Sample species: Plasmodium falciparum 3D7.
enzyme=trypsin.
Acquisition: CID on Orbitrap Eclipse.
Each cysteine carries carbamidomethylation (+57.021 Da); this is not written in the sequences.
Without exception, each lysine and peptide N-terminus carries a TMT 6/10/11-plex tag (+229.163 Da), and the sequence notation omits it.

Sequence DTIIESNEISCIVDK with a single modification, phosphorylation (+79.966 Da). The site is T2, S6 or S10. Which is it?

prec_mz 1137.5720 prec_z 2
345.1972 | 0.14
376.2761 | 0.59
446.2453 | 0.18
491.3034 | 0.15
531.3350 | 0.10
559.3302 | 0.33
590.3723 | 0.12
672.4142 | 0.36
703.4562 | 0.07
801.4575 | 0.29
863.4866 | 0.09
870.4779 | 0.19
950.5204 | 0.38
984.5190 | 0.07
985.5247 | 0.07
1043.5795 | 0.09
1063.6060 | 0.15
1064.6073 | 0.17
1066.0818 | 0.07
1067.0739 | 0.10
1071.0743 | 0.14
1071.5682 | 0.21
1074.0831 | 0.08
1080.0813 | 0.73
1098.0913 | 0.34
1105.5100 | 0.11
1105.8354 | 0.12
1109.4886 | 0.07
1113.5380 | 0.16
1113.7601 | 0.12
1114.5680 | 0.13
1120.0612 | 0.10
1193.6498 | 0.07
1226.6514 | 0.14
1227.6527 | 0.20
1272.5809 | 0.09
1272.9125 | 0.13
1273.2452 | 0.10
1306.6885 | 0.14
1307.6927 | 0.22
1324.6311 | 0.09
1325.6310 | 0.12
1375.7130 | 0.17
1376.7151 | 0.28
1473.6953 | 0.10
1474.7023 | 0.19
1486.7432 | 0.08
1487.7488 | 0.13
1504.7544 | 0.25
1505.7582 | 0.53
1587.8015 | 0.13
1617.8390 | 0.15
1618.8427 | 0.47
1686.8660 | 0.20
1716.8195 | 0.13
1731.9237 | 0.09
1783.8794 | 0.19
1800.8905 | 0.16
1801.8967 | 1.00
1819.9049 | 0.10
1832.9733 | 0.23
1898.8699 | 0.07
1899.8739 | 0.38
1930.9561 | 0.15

Evidence: b3 at 559.3302, b4 at 672.4142 and b5 at 801.4575. Fits S6. Does not fit T2. With the modification on S6 there is a fit to y6 at 950.5204, y7 at 1063.6060 and y9 at 1306.6885; with it on S10 there is not. DTIIES[Phospho]NEISCIVDK, with S6 as the site.

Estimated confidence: almost certain
Annotation: b1 at 345.1972, y1 at 376.2761, b2 at 446.2453, y2 at 491.3034, a3 at 531.3350, b3 at 559.3302, y3 at 590.3723, b4 at 672.4142, y4 at 703.4562, b5 at 801.4575, y5 at 863.4866, b6-H3PO4 at 870.4779, y6 at 950.5204, b7-H3PO4 at 984.5190, b7-H3PO4 M+1 at 985.5247, y7 at 1063.6060, y7 M+1 at 1064.6073, b9-H3PO4 at 1226.6514, b9-H3PO4 M+1 at 1227.6527, y9 at 1306.6885, y9 M+1 at 1307.6927, b9 at 1324.6311, b9 M+1 at 1325.6310, y10-H3PO4 at 1375.7130, y10-H3PO4 M+1 at 1376.7151, y10 at 1473.6953, y11-H3PO4 at 1504.7544, y12-H3PO4 at 1617.8390, b14-H3PO4 at 1800.8905, b14 at 1898.8699